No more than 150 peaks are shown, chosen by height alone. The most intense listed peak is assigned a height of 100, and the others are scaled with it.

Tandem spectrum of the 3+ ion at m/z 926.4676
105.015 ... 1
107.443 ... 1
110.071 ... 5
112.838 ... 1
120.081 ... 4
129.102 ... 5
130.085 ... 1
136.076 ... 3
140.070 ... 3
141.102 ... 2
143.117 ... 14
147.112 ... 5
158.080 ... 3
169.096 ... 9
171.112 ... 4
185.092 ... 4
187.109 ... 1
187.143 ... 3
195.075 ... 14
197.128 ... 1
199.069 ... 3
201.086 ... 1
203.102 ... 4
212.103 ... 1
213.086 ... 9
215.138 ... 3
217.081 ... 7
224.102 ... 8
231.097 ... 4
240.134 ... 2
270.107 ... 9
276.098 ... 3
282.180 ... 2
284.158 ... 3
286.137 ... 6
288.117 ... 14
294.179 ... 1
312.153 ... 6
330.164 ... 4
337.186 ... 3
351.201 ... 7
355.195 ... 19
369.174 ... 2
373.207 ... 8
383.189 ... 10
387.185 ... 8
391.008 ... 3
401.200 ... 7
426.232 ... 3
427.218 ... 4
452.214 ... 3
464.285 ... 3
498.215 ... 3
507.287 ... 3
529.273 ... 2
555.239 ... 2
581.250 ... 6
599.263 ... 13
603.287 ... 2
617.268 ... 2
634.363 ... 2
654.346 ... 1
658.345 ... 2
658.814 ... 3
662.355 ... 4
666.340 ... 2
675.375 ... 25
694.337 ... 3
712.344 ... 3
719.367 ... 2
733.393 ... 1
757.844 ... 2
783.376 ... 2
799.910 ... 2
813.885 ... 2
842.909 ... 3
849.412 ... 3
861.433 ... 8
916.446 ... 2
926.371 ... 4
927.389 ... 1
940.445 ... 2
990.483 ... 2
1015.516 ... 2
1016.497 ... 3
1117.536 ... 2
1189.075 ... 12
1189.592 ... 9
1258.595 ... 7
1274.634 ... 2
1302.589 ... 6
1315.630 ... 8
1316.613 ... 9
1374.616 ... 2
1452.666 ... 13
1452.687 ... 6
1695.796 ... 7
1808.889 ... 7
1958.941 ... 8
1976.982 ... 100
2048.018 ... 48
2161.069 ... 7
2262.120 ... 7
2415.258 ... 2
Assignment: ETGIDTLAPALGSVHGPYHGEPNLGFK (prob. 0.99)
Modified residues: none
Calculated mass: 2776.3820 Da
Mass error: -0.4 ppm
Bond coverage: 18 of 26
Labelled peaks: immonium H at 110.071, immonium F at 120.081, y1-18 at 129.102, y1-17 at 130.085, immonium Y at 136.076, int AP-28 at 141.102, int GI-28 at 143.117, y1 at 147.112, int AP at 169.096, int GI at 171.112, int TL-28 at 187.143, int TL-18 at 197.128, int DT-18 at 199.069, a2 at 203.102, int PN at 212.103, b2-18 at 213.086, int TL at 215.138, int DT at 217.081, b2 at 231.097, int APA at 240.134, b3-18 at 270.107, int LAP at 282.180, int GID at 286.137, b3 at 288.117, y2 at 294.179, int IDT-18 at 312.153, int IDT at 330.164, y3 at 351.201, a4 at 373.207, b4-18 at 383.189, int TGID at 387.185, b4 at 401.200, int PALGS at 426.232, y4 at 464.285, b5-18 at 498.215, int PNLGF at 529.273, b6-18 at 599.263, b6 at 617.268, y6-17 at 658.345, y6 at 675.375, b7-18 at 712.344, b8-18 at 783.376, b17-18(2+) at 799.910, y8 at 861.433, y20-18(2+) at 1015.516, y23(2+) at 1189.075, y11 at 1258.595, y12 at 1315.630, y13 at 1452.687, y16 at 1695.796, y17 at 1808.889, y19-18 at 1958.941, y19 at 1976.982, y20 at 2048.018, y21 at 2161.069, y22 at 2262.120

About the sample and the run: The digesting enzyme was trypsin. Instrument of acquisition: Q Exactive. Charge deconvolution was applied to those fragments whose charge was readable.